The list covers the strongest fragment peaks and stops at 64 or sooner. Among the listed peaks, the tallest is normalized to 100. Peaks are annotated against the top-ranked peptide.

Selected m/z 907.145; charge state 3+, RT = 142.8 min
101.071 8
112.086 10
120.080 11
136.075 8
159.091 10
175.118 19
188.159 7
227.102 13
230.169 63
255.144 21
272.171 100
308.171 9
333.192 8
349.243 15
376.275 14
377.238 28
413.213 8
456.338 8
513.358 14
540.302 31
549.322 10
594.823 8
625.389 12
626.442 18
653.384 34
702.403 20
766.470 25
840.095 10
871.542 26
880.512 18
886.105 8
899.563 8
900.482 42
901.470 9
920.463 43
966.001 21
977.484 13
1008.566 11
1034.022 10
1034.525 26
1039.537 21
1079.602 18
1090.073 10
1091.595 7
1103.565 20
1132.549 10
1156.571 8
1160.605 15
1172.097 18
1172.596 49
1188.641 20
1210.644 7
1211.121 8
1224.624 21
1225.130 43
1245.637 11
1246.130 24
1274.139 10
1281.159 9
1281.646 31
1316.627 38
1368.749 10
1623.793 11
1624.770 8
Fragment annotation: imm Q at 101.071; imm R-NH3 at 112.086; imm F at 120.080; imm Y at 136.075; y(1) at 175.118; int. EP at 227.102; intact tag at 230.169; y(2)-NH3 at 255.144; y(2) at 272.171; a(1) at 349.243; b(1) at 377.238; b(2) at 540.302; a(3) at 625.389; b(3) at 653.384; b(10)^2+ at 702.403; b(4) at 766.470; b(5) at 880.512; b(14)^2+ at 900.482; precursor-NH3^3+ at 901.470; y(7) at 920.463; b(15)^2+ at 966.001; y(17)^2+ at 977.484; b(6) at 1008.566; y(18)^2+ at 1034.022; b(16)^2+ at 1039.537; b(7) at 1079.602; b(17)^2+ at 1103.565; y(9) at 1132.549; y(20)^2+ at 1172.097; b(19)^2+ at 1224.624; b(19)^2+ isotope at 1225.130; y(11) at 1316.627; y(14)-NH3 at 1623.793
Likeliest peptide: [TMT6plex]-FYILNQAPARPSPDMFQLEPR
Probability: 0.99
Mods: a TMT 6/10/11-plex tag on the N-terminus
Matched intensity: 65%
Cleavages seen: 15 of 20
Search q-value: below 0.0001
From protein: Cadherin domain-containing protein (CDH16, A0ABI7W4K3)
Location: 165-185
Protein's organism: Felis catus
Precursor neutral mass: 2718.413 Da
Order taken from the database: P8-R10, P11-S12, P13-D14, L18-E19

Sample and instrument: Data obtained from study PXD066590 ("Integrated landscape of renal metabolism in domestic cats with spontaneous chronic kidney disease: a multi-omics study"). This one is from Felis catus. Experimental condition: material: kidney cortex. Proteolysis was carried out with trypsin. MS instrument: Orbitrap Fusion Lumos.